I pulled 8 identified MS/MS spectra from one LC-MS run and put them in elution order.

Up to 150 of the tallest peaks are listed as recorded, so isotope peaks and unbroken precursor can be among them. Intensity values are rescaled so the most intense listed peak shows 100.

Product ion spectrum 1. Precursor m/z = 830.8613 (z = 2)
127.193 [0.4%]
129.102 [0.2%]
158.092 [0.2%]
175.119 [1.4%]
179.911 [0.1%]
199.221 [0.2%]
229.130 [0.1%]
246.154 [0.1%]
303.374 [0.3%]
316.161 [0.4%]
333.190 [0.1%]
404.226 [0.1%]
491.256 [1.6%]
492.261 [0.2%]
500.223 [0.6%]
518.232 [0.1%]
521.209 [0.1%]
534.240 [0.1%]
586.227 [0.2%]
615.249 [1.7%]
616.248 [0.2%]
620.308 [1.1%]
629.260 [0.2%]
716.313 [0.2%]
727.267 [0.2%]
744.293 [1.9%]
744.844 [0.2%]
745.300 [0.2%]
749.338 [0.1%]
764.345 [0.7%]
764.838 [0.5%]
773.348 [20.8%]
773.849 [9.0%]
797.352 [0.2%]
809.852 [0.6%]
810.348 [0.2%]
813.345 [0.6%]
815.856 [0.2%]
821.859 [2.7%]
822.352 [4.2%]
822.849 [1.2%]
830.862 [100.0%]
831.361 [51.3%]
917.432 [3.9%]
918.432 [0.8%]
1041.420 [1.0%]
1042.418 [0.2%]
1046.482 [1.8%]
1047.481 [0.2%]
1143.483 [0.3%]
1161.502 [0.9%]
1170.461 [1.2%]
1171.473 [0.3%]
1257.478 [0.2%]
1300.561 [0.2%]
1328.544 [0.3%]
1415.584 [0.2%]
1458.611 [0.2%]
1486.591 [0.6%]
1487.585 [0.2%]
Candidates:
1) DGGGGRDEPAEESASAR [0.99]
Calculated mass: 1659.7085 Da
Measured neutral mass: 1659.708 Da
Peak labels:
  158.092 y1-NH3
  175.119 y1
  229.130 y2-NH3
  246.154 y2
  316.161 y3-NH3
  333.190 y3
  404.226 y4
  491.256 y5
  492.261 y5 13C
  500.223 b6
  521.209 b11++
  615.249 b7
  616.248 b7 13C
  620.308 y6
  629.260 b13++
  716.313 y14++
  727.267 b8-NH3
  744.293 b8
  744.844 y15++
  745.300 b8 13C
  749.338 y7
  764.345 y16-H2O++
  773.348 y16++
  773.849 y16++ 13C
  821.859 precursor-H2O++
  822.352 precursor-NH3++
  822.849 precursor-NH3++ 13C
  830.862 precursor++
  831.361 precursor++ 13C
  917.432 y9
  918.432 y9 13C
  1041.420 b11
  1042.418 b11 13C
  1046.482 y10
  1047.481 y10 13C
  1143.483 y11-H2O
  1161.502 y11
  1170.461 b12
  1171.473 b12 13C
  1257.478 b13
  1300.561 y12-NH3
  1328.544 b14
  1415.584 b15
  1458.611 a16
  1486.591 b16
  1487.585 b16 13C

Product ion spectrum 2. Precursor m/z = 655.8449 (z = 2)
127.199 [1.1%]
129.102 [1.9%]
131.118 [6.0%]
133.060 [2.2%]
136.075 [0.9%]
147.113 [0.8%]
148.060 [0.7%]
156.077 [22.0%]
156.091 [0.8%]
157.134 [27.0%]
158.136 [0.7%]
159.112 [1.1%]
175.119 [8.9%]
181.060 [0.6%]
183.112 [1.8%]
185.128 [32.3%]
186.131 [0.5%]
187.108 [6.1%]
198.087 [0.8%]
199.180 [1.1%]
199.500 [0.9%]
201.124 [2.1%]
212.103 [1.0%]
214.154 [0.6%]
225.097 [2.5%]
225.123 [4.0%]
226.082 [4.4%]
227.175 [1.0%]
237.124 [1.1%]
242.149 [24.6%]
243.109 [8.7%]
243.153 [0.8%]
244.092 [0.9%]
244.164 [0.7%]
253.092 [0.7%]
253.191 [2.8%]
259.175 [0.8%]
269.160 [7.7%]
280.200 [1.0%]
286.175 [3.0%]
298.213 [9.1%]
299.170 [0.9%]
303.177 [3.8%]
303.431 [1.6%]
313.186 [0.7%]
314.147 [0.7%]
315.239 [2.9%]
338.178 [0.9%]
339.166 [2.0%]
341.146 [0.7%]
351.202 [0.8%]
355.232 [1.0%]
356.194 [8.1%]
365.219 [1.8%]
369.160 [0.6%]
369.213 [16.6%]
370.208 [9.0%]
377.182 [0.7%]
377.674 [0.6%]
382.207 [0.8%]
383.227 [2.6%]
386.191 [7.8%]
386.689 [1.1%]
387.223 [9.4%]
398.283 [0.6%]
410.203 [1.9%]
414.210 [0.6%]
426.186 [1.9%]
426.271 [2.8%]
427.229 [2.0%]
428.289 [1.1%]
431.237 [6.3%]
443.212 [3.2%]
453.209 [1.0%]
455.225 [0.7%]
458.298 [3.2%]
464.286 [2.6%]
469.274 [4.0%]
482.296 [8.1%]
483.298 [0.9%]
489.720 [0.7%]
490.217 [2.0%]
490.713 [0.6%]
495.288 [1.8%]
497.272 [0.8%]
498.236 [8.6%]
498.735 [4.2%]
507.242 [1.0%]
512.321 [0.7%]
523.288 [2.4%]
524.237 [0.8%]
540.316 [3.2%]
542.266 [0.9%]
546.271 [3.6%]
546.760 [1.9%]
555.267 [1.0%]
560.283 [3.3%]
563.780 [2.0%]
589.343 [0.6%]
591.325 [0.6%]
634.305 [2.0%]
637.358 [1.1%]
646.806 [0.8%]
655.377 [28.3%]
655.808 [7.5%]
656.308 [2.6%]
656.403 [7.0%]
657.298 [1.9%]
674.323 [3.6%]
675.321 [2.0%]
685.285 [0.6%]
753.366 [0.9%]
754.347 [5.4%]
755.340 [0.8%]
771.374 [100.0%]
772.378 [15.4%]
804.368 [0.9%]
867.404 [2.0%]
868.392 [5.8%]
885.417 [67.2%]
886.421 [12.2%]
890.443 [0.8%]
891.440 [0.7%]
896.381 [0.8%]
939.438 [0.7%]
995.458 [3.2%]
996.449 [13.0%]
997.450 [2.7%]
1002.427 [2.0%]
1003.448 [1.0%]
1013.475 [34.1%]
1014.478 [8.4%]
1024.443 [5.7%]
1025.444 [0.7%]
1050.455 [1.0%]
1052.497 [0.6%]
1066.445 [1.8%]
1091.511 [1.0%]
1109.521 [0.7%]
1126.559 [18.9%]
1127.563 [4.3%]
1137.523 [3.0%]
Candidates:
1) AIIQNPNEQQR [0.99]
Calculated mass: 1309.6739 Da
Measured neutral mass: 1309.675 Da
Peak labels:
  157.134 a2
  158.136 a2 13C
  175.119 y1
  185.128 b2
  186.131 b2 13C
  199.180 II-CO internal
  212.103 NP internal
  214.154 IQ-CO internal
  226.082 NE-H2O internal
  227.175 II internal
  242.149 IQ internal
  243.109 QN internal
  243.153 IQ internal 13C
  244.092 NE internal
  280.200 b3-H2O
  298.213 b3
  303.177 y2
  341.146 PNE internal
  355.232 IIQ internal
  356.194 IQN internal
  377.182 y6-H2O++
  377.674 y6-NH3++
  386.191 y6++
  386.689 y6++ 13C
  414.210 y3-NH3
  426.271 b4
  431.237 y3
  443.212 y7++
  469.274 IIQN internal
  498.236 y8-H2O++
  498.735 y8-H2O++ 13C
  507.242 y8++
  512.321 a5
  523.288 b5-NH3
  540.316 b5
  542.266 y4-H2O
  555.267 y9-NH3++
  560.283 y4
  563.780 y9++
  674.323 y5
  675.321 y5 13C
  753.366 y6-H2O
  754.347 y6-NH3
  771.374 y6
  772.378 y6 13C
  867.404 y7-H2O
  868.392 y7-NH3
  885.417 y7
  886.421 y7 13C
  995.458 y8-H2O
  996.449 y8-NH3
  997.450 y8-NH3 13C
  1013.475 y8
  1014.478 y8 13C
  1126.559 y9
  1127.563 y9 13C

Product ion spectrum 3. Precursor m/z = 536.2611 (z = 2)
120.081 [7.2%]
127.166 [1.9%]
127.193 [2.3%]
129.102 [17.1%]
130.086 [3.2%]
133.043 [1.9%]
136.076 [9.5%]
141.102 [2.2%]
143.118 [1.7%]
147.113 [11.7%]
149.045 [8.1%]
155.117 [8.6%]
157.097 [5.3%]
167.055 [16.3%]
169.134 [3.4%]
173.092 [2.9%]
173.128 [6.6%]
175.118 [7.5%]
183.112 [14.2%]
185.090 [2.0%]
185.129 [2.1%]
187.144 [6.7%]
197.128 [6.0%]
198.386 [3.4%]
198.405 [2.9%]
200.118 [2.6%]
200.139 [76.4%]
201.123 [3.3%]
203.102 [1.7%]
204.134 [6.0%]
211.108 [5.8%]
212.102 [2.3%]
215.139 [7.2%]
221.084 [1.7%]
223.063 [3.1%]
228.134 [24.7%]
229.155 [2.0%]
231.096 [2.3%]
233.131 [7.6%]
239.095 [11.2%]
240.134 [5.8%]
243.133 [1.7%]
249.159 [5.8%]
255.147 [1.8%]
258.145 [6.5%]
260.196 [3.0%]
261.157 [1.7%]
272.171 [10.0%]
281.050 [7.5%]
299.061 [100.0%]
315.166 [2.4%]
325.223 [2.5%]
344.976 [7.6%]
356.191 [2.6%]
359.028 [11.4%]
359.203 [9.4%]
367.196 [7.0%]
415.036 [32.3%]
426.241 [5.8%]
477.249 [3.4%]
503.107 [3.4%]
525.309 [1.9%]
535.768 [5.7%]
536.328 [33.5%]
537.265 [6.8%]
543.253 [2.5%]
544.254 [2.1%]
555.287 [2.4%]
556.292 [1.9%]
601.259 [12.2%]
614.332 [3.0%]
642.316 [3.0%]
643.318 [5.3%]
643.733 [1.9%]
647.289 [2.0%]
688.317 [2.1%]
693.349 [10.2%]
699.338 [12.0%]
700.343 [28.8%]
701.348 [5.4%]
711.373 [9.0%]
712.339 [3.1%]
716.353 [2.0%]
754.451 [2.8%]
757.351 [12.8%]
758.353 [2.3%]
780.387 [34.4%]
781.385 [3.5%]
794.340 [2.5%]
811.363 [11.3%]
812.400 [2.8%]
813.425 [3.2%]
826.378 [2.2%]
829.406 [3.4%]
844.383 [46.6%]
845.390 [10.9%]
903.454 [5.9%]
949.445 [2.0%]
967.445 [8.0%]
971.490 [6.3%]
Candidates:
1) NLSGVSM[+15.9949]YGK [0.99]
Calculated mass: 1070.5066 Da
Measured neutral mass: 1070.508 Da
Peak labels:
  129.102 y1-H2O
  130.086 y1-NH3
  136.076 imm. Y
  147.113 y1
  200.139 a2
  204.134 y2
  211.108 b2-NH3
  228.134 b2
  240.134 LSG-H2O internal
  258.145 LSG internal
  315.166 b3
  367.196 y3
  537.265 y5-CH4SO
  601.259 y5
  757.351 y7
  758.353 y7 13C
  780.387 y8-CH4SO
  781.385 y8-CH4SO 13C
  826.378 y8-H2O
  844.383 y8
  845.390 y8 13C

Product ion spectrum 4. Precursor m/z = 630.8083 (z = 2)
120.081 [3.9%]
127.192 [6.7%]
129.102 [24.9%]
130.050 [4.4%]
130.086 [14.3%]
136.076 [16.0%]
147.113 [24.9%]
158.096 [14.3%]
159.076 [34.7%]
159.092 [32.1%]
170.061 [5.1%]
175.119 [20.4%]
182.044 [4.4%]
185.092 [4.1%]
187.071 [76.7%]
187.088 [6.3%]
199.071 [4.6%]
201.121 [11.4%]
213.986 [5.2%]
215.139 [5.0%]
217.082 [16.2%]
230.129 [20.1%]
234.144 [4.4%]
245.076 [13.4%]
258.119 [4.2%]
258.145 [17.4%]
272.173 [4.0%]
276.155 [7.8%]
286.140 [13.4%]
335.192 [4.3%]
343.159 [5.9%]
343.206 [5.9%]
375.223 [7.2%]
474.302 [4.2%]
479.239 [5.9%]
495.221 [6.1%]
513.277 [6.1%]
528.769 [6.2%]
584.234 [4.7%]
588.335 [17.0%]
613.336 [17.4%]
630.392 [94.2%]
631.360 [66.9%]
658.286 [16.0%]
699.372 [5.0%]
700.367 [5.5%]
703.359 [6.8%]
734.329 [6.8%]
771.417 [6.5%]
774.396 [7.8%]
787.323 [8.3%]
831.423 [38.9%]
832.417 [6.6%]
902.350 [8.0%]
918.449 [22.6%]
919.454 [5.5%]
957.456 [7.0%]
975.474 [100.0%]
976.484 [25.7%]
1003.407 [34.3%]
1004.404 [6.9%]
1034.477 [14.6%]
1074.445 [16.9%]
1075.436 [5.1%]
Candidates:
1) DAVGSGADNVVEK [0.99]
Calculated mass: 1259.5994 Da
Measured neutral mass: 1259.602 Da
Peak labels:
  129.102 y1-H2O
  130.086 y1-NH3
  147.113 y1
  159.076 a2
  187.071 b2
  258.145 a3
  276.155 y2
  286.140 b3
  343.159 b4
  375.223 y3
  479.239 y10-H2O++
  528.769 y11-H2O++
  588.335 y5
  703.359 y6
  774.396 y7
  787.323 b9
  831.423 y8
  918.449 y9
  919.454 y9 13C
  957.456 y10-H2O
  975.474 y10
  976.484 y10 13C

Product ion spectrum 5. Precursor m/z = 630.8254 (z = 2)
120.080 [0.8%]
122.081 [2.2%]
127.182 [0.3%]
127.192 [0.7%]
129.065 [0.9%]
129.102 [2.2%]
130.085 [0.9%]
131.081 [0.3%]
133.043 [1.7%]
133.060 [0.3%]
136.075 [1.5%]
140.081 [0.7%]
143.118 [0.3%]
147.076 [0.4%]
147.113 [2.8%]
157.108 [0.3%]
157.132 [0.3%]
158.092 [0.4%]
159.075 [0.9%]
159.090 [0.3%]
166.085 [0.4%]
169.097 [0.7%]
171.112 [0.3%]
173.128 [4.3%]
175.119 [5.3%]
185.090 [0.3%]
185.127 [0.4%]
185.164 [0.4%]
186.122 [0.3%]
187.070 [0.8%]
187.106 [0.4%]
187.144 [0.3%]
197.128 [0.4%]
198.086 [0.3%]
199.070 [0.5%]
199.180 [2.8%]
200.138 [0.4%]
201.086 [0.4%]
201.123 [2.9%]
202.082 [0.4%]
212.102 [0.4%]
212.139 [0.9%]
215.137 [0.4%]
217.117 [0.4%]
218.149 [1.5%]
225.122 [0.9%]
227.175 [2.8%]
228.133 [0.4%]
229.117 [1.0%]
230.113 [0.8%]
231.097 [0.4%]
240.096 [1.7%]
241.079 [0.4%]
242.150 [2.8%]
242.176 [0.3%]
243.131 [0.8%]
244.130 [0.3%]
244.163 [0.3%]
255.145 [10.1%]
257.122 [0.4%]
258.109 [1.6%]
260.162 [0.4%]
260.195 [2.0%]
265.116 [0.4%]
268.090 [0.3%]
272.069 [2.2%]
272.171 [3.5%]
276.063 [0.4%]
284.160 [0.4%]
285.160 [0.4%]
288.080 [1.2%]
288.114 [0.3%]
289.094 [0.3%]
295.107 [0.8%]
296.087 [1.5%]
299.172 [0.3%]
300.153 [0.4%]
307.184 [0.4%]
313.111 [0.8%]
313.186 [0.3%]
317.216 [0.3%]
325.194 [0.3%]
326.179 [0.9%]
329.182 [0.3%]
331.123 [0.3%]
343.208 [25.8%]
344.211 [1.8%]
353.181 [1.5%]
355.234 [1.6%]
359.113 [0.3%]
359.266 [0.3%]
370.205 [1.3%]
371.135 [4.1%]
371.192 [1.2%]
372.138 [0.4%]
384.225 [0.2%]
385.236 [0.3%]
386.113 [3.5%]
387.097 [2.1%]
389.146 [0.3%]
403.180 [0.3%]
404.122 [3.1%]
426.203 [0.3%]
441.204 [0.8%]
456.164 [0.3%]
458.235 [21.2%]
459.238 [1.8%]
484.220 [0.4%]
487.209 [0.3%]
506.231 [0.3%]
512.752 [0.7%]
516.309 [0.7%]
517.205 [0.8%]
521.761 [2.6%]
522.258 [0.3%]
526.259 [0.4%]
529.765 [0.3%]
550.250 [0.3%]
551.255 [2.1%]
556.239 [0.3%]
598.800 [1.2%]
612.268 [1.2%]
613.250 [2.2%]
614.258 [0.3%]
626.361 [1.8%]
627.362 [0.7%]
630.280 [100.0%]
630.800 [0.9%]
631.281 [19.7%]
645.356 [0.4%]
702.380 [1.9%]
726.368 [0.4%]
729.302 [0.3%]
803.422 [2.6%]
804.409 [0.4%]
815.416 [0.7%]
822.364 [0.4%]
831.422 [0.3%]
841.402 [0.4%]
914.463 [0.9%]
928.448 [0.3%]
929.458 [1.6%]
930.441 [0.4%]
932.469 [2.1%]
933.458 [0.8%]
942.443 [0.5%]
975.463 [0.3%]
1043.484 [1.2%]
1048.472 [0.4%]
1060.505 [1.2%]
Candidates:
1) SLQETGEQAVAK [0.90]
Calculated mass: 1259.6357 Da
Measured neutral mass: 1259.636 Da
Peak labels:
  129.102 y1-H2O
  130.085 y1-NH3
  147.113 y1
  173.128 a2
  200.138 y2-H2O
  201.123 b2
  218.149 y2
  317.216 y3
  329.182 b3
  441.204 b4-NH3
  516.309 y5
  521.761 y10-H2O++
  522.258 y10-H2O++ 13C
  645.356 y6
  702.380 y7
  803.422 y8
  914.463 y9-H2O
  932.469 y9
  1043.484 b10

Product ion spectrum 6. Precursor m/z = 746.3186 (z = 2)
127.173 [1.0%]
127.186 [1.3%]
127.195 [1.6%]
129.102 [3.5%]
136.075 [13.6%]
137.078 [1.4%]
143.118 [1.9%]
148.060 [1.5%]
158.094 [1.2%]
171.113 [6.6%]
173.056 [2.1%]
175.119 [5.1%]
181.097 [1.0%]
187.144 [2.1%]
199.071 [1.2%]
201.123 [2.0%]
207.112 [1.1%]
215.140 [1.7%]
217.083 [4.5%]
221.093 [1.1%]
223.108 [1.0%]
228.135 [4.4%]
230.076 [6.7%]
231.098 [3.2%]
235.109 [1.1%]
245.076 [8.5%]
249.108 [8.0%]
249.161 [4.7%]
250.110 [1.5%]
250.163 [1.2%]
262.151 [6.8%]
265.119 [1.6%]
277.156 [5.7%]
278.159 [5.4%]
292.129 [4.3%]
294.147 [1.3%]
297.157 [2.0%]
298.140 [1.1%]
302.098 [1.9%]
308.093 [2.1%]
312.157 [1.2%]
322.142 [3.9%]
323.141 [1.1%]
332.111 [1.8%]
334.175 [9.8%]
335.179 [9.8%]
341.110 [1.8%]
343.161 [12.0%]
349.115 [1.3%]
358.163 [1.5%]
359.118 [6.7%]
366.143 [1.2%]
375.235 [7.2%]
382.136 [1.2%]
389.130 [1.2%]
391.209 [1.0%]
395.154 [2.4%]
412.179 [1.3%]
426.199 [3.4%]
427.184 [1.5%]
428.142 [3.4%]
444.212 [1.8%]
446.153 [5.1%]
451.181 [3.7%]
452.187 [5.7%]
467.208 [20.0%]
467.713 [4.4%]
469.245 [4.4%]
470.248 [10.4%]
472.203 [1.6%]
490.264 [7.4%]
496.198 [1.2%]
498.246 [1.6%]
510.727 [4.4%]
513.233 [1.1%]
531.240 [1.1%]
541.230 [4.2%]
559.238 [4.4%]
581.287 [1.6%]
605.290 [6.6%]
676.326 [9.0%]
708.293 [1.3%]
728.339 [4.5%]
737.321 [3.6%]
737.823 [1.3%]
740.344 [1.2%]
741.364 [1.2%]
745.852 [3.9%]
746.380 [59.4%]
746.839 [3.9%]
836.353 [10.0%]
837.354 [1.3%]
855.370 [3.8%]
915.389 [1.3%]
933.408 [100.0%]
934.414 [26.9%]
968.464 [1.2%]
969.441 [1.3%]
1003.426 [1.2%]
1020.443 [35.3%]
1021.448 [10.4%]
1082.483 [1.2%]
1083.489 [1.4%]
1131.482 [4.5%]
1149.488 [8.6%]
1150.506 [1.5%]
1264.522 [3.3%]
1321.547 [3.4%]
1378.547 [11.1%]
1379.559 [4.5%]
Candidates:
1) IGGDESPC[+57.0215]ADDISR [0.90]
Calculated mass: 1490.6307 Da
Measured neutral mass: 1490.623 Da
Peak labels:
  143.118 a2
  158.094 y1-NH3
  171.113 b2
  173.056 GD internal
  175.119 y1
  199.071 ES-H2O internal
  201.123 IS internal
  217.083 ES internal
  228.135 b3
  230.076 GGD internal
  245.076 DE internal
  262.151 y2
  302.098 GDE internal
  332.111 DES internal
  343.161 b4
  359.118 GGDE internal
  375.235 y3
  389.130 GDES internal
  444.212 a5
  467.208 y8++
  467.713 y8++ 13C
  472.203 b5
  490.264 y4
  510.727 y9++
  531.240 a6
  541.230 b6-H2O
  559.238 b6
  605.290 y5
  676.326 y6
  737.321 precursor-H2O++
  737.823 precursor-H2O++ 13C
  836.353 y7
  837.354 y7 13C
  915.389 y8-H2O
  933.408 y8
  934.414 y8 13C
  1003.426 y9-NH3
  1020.443 y9
  1021.448 y9 13C
  1131.482 y10-H2O
  1149.488 y10
  1264.522 y11
  1321.547 y12
  1378.547 y13
  1379.559 y13 13C

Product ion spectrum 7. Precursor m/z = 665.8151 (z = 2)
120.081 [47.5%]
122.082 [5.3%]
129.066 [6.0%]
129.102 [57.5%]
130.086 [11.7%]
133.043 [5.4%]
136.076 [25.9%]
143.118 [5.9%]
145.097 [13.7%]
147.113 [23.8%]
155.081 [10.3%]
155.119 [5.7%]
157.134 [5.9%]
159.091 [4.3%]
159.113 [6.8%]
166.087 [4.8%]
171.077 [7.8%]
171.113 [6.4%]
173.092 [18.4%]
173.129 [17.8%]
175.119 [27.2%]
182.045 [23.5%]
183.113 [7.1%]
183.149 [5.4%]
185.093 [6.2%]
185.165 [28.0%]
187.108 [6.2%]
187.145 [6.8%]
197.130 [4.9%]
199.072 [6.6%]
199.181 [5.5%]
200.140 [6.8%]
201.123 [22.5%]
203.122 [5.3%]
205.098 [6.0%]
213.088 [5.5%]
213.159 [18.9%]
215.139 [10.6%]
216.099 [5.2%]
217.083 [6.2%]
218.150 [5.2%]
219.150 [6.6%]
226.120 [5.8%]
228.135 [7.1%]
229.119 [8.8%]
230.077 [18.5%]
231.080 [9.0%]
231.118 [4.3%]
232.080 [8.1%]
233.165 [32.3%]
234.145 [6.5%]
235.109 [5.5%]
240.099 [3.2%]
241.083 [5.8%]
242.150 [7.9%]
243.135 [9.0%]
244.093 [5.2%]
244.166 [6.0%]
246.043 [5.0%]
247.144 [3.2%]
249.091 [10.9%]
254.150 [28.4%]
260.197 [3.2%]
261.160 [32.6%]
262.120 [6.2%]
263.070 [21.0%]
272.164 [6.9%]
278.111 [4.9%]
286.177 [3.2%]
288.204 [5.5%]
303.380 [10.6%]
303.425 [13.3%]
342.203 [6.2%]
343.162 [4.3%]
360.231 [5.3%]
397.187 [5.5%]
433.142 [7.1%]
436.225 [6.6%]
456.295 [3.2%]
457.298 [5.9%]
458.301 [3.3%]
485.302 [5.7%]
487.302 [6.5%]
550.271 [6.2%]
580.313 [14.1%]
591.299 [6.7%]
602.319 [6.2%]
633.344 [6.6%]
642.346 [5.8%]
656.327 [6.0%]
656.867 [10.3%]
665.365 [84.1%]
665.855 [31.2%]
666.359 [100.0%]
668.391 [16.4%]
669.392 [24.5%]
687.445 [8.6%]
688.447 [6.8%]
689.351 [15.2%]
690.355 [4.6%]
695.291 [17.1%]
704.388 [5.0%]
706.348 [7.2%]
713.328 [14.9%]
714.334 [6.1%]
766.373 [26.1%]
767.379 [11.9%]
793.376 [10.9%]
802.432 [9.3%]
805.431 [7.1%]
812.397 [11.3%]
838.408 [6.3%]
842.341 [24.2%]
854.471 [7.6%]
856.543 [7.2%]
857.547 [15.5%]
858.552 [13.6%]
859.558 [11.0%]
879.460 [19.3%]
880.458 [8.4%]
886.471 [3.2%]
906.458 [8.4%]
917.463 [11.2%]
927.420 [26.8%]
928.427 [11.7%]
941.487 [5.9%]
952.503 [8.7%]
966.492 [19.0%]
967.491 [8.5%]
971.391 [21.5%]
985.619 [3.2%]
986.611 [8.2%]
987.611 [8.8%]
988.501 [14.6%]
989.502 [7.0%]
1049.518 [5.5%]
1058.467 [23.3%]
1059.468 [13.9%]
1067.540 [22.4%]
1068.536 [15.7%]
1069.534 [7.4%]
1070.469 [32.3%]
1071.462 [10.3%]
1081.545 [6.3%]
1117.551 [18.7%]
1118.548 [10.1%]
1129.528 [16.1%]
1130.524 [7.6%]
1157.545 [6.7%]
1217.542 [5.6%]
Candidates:
1) IFVEFGSSDDSK [0.90]
2) ATVMDVYNSMAK isolated at M+1 [0.05]
Calculated mass: 1329.6089 Da
Measured neutral mass: 1329.616 Da
Peak labels, assuming the first:
  120.081 imm. F
  129.102 y1-H2O
  130.086 y1-NH3
  147.113 y1
  233.165 a2
  234.145 y2
  261.160 b2
  360.231 b3
  695.291 y7
  842.341 y8
  971.391 y9
  1070.469 y10
  1217.542 y11
Likely also present: DM[+15.9949]TSLADYLER/2 at m/z 665.30, with y1 175.119, b2 263.070, y4 580.313, y6 766.373, y7 879.460, y8 966.492, y9 1067.540

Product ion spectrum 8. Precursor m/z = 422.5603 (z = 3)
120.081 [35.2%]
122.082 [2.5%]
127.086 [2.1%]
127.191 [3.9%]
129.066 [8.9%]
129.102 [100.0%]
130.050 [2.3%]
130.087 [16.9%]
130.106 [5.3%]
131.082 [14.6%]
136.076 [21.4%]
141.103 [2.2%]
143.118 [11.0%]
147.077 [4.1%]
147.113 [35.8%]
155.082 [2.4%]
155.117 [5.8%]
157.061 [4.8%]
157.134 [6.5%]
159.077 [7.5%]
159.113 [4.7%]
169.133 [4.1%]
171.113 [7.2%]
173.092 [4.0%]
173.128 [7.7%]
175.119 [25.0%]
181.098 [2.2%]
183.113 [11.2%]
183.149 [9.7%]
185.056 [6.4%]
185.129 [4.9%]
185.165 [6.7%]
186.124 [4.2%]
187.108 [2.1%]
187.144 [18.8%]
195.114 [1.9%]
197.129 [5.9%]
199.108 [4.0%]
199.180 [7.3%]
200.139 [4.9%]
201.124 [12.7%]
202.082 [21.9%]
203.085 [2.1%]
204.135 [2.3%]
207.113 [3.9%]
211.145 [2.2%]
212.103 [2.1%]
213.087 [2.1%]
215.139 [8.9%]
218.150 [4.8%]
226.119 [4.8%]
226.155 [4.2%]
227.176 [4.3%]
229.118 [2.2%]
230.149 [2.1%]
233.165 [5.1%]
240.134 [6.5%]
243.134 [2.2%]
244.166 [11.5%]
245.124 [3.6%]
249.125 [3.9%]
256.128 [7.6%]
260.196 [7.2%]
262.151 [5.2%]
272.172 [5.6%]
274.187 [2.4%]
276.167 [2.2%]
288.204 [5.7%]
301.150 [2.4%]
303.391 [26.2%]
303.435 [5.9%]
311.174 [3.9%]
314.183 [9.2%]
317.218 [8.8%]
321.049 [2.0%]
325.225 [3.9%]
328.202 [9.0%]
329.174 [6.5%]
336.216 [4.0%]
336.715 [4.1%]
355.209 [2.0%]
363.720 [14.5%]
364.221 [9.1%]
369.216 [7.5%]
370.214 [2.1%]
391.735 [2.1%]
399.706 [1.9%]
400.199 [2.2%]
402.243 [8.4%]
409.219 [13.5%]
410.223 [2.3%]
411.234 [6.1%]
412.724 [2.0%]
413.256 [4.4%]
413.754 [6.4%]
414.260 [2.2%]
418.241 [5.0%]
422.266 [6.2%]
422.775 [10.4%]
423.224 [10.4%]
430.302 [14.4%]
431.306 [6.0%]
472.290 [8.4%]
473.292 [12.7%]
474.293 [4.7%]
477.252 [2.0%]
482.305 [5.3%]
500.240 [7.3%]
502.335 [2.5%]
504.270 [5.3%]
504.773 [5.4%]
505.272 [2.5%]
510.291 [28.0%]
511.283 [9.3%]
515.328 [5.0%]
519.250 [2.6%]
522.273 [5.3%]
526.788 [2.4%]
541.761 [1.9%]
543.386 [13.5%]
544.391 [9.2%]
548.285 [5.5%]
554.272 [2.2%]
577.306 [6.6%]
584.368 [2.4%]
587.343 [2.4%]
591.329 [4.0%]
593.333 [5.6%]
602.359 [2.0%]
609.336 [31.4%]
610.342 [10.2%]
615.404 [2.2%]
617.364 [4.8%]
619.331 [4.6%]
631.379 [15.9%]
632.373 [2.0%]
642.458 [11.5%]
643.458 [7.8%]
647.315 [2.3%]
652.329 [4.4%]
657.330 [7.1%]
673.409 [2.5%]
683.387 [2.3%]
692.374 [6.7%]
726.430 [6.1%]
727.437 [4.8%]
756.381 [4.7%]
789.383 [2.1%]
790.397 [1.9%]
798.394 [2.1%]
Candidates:
1) KAGGPVM[+15.9949]VTFSR [0.99]
Calculated mass: 1264.6598 Da
Measured neutral mass: 1264.659 Da
Peak labels:
  120.081 b3-H2O++
  175.119 y1
  183.113 b2-NH3
  200.139 b2
  240.134 b3-NH3
  245.124 y2-NH3
  262.151 y2
  314.183 b4
  329.174 b7++
  409.219 y3
  410.223 y3 13C
  411.234 b5
  591.329 y5-H2O
  609.336 y5
  610.342 y5 13C
  692.374 y6-CH4SO

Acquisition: Protein digestion was performed with trypsin. Peptide fragmentation: HCD.